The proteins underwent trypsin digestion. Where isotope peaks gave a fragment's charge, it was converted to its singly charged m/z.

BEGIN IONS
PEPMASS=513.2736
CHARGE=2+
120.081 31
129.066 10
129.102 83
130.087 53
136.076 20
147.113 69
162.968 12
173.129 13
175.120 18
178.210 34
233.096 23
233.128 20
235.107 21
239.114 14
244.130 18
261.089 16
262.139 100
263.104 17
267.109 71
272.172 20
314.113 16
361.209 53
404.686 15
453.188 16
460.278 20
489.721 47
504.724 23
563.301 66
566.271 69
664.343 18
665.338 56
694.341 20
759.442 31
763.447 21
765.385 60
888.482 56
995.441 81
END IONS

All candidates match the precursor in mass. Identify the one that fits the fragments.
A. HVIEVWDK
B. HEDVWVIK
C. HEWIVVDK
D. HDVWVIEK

Chosen: C (HEWIVVDK).

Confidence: very strong
Fragment assignments:
147.113  y(1)
262.139  y(2)
361.209  y(3)
460.278  y(4)
759.442  y(6)
888.482  y(7)
267.109  b(2)
453.188  b(3)
566.271  b(4)
665.338  b(5)
129.102  y(1)-18
130.087  y(1)-17
244.130  y(2)-18
239.114  a(2)